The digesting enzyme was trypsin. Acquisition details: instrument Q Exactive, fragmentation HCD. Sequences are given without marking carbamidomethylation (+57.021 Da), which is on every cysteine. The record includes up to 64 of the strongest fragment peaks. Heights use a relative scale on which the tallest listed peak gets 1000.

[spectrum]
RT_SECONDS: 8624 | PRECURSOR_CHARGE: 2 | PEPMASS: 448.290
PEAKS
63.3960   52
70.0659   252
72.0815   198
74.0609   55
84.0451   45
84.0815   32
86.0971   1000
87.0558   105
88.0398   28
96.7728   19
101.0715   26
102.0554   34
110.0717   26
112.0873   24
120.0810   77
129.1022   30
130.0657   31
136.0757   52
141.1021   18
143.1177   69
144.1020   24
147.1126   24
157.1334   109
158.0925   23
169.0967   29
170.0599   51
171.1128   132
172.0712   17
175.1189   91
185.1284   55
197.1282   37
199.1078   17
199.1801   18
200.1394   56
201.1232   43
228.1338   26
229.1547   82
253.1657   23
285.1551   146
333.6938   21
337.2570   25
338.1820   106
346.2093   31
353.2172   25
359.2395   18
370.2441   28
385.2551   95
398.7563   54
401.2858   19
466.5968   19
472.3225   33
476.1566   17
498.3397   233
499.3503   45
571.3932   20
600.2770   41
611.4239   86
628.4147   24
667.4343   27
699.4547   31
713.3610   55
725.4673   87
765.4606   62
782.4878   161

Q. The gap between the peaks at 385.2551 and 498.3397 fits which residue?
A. Peak-to-peak difference 113.0846; matches leucine or isoleucine (L/I), residue mass 113.0841.

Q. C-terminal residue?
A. Residue: leucine or isoleucine (L/I).

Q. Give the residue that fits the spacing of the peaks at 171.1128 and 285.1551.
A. A residue mass of 114.0429, that of asparagine (N), matches the observed gap of 114.0423.

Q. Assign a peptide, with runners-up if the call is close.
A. LGNLLRPL
How sure: firm, 99%

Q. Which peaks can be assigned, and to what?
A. 70.0659 imm P, 86.0971 imm L/I, 87.0558 imm N, 112.0873 imm R-NH3, 143.1177 a2, 171.1128 b2, 172.0712 internal-GN, 200.1394 internal-NL-CO, 228.1338 internal-NL, 229.1547 y2, 285.1551 b3, 385.2551 y3, 498.3397 y4, 611.4239 y5, 725.4673 y6, 765.4606 y7-NH3, 782.4878 y7